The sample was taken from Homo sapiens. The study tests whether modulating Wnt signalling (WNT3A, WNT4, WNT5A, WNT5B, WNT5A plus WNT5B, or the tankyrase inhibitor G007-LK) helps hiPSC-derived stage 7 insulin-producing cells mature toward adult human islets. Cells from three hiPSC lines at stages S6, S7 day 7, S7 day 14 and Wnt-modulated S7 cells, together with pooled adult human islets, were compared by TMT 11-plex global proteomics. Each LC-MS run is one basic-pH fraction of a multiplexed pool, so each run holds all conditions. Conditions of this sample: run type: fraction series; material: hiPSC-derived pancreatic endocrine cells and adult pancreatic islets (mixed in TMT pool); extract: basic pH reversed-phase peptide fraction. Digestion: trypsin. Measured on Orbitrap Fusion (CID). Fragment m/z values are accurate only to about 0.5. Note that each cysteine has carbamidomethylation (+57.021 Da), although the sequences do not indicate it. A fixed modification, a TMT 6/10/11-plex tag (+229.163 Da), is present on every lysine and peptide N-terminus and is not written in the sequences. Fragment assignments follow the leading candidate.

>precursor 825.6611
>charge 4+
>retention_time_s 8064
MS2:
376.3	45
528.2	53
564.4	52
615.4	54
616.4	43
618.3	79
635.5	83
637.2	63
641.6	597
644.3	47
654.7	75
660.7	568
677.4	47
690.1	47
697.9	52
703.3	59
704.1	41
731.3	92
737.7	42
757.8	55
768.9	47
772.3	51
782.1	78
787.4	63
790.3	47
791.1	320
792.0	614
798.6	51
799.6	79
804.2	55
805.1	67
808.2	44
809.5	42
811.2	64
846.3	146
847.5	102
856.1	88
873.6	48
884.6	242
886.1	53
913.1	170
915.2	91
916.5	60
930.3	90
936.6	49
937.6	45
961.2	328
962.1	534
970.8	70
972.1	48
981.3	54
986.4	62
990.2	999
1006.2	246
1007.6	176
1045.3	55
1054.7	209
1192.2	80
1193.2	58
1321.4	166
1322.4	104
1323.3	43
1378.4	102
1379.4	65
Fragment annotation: {"y17++": 990.2, "y16+++": 641.6, "y17+++": 660.7, "y16++": 961.2, "y12++": 791.1, "b6": 1006.2, "y14++": 884.6, "y18++": 1054.7, "y15++": 913.1, "b8": 1321.4, "b5": 846.3, "b8 iso1": 1322.4, "b9": 1378.4, "b4": 731.3, "y6": 915.2, "y13++": 856.1, "y16-H2O+++ or y16-NH3+++": 635.5, "b7": 1192.2, "b3": 618.3, "b9 iso1": 1379.4, "y4": 677.4, "y1": 376.3}
Peptide candidates:
1. CVELDCWEGPGGEPVIYHGHTLTSK (0.99)
PTMs: only the fixed ones
Calculated mass: 3298.6157 Da
Explained intensity: 58%
Bond coverage: 14 of 24
Protein: 1-phosphatidylinositol 4,5-bisphosphate phosphodiesterase delta-3 (PLCD3, Q8N3E9)
Location: 380-404
Taxon: Homo sapiens
Residues the ladder does not order: C1-E3, P14-G19, H20-T21, L22-S24